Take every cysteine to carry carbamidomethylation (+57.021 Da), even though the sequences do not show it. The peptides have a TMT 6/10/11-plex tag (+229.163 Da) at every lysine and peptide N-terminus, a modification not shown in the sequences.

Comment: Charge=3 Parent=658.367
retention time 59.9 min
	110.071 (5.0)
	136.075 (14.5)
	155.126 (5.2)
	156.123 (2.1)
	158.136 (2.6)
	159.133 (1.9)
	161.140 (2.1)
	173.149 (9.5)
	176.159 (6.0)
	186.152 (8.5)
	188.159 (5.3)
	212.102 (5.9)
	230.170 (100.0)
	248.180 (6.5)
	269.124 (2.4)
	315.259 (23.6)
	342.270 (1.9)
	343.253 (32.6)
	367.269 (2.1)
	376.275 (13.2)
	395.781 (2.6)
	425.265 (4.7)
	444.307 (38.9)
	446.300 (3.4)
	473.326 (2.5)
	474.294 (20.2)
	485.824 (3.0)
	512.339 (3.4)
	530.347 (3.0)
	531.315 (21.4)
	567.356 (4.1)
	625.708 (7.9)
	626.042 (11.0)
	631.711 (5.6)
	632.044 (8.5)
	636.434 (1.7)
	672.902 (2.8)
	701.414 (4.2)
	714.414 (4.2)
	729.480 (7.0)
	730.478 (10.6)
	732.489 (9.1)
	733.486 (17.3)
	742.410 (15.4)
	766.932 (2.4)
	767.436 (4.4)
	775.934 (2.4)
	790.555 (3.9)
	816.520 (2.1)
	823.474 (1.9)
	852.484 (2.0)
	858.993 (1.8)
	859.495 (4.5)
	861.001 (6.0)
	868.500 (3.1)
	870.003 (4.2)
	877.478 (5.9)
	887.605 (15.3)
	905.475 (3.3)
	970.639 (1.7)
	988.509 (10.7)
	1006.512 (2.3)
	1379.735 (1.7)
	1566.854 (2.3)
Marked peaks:
  376.275 y1
  367.269 y2(2+)
  790.555 y3
  395.781 y3(2+)
  887.605 y4
  444.307 y4(2+)
  343.253 b1
  474.294 b2
  531.315 b3
  742.410 b5
  905.475 b6
  970.639 y5-H3PO4
  485.824 y5-H3PO4(2+)
  567.356 y6-H3PO4(2+)
  672.902 y8-H3PO4(2+)
  701.414 y9-H3PO4(2+)
  766.932 y10-H3PO4(2+)
  988.509 b7-H3PO4
  315.259 a1
  446.300 a2
  714.414 a5
  877.478 a6
  625.708 prec-H3PO4(3+)
  212.102 PN internal
  269.124 GPN internal
  512.339 PGK internal
  136.075 imm Y
  230.170 intact tag
  626.042 prec-H3PO4(3+)+i
  767.436 y10-H3PO4(2+)+i
Assignment: IMGPNYT(+79.97)PGKK (99%)
Modifications: phosphorylation on T7; Share of listed intensity explained: 70%; Bonds covered: 9 of 10; Protein: Elongation factor 2 (EEF2, P13639); Protein positions: 429-439; Organism: Homo sapiens; Residues the ladder does not order: P4-N5

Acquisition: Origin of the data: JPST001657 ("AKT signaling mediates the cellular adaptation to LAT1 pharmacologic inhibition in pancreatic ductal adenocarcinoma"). The sample was taken from Homo sapiens. Protein cleavage by trypsin. Run on Q Exactive.